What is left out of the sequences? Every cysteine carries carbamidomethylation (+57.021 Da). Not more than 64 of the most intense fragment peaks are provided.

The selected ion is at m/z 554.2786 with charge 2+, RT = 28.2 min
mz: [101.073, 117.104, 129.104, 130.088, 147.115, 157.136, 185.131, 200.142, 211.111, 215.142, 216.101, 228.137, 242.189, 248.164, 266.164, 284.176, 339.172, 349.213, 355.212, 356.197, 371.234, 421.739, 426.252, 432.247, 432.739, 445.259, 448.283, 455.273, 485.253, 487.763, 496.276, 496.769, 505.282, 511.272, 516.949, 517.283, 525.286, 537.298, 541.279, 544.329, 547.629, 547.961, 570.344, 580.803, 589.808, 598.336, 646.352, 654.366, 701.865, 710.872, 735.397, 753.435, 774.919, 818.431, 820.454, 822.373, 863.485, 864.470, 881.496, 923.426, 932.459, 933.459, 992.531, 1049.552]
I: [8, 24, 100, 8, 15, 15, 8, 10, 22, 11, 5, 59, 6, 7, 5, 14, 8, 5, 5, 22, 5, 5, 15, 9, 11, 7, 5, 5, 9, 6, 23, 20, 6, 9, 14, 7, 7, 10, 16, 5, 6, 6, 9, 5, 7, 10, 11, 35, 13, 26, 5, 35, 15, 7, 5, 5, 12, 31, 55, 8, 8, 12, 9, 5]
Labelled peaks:
- 147.12: y1
- 157.14: a2
- 130.09: y1-NH3
- 185.13: b2
- 923.43: y9
- 822.37: y8
First choice: AITGEGDVAM[+15.9949]K - 90%
Elemental formula: C45H78N12O18S
Monoisotopic mass: 1106.5278 Da
Error: +13.4 ppm
Share of listed intensity explained: 6%
Backbone bonds with an ion: 3 of 10
From protein: ATP-dependent helicase/nuclease subunit A (addA, A0AAW9JRN0)
Position in protein: 83-93
Residues the ladder does not order: A1-I2, G4-M10

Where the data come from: Sample details: material: bacterial cells; medium: meat simulation medium; time: exponential growth phase. Proteins were subjected to digestion with trypsin. Data were collected with HCD fragmentation on Q Exactive HF-X.